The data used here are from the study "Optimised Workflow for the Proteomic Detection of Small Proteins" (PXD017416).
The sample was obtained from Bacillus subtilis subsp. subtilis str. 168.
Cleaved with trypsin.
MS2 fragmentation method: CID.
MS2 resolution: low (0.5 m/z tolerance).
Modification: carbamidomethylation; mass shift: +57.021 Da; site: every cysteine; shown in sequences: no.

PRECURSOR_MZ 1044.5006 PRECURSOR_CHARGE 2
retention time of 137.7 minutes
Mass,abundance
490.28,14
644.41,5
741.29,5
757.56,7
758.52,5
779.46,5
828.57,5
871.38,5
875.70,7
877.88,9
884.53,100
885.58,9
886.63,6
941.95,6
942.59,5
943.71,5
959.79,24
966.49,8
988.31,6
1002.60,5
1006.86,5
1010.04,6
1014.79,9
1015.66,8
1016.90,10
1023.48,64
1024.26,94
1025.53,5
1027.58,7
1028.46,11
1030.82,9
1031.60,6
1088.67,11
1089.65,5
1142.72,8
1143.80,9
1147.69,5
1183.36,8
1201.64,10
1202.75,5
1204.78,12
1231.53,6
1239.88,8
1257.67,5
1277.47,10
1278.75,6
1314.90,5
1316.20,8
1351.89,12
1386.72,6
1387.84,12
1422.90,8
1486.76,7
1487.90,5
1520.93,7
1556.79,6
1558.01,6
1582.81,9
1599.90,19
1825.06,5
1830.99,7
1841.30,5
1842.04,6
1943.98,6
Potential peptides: {"(+43.01)-YDPLAVEDSRFFDIETK": "30%"}
Annotation:
m/z 490.28: y4+
m/z 1142.72: y9+
m/z 1257.67: y10+ +D
m/z 1386.72: y11+ +E
m/z 1556.79: y13+ +AV